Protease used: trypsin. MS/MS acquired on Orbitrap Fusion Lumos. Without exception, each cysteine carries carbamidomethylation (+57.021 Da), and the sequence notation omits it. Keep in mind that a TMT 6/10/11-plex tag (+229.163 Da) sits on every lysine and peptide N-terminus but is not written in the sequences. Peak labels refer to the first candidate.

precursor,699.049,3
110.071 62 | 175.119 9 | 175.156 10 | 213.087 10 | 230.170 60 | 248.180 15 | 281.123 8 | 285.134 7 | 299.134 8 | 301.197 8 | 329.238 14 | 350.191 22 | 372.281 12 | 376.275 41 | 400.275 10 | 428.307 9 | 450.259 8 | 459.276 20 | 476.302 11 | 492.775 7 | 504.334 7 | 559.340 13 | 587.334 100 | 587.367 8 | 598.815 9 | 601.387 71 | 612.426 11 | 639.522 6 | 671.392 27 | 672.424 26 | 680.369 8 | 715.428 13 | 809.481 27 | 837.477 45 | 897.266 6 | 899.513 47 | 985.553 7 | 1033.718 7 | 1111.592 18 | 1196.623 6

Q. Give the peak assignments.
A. 110.071 Imm-H | 213.087 internal PD | 230.170 whole tag | 281.123 internal PSN-H2O | 285.134 internal HF | 299.134 internal PSN | 301.197 y3++ | 376.275 y1+ | 450.259 y6++ | 459.276 b3+ | 492.775 b7++ | 504.334 y2+ | 559.340 a4+ | 587.334 b4+ | 598.815 b9++ | 601.387 y3+ | 715.428 y4+ | 809.481 a6+ | 837.477 b6+ | 899.513 y6+ | 1111.592 y8+ | 1196.623 b9+

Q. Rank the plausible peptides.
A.
- TGAQIHFPDPSNPQK | 99%

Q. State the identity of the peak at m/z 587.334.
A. m/z 587.334 is assigned as b4+, that is, the first 4 residues (TGAQ), charge 1+.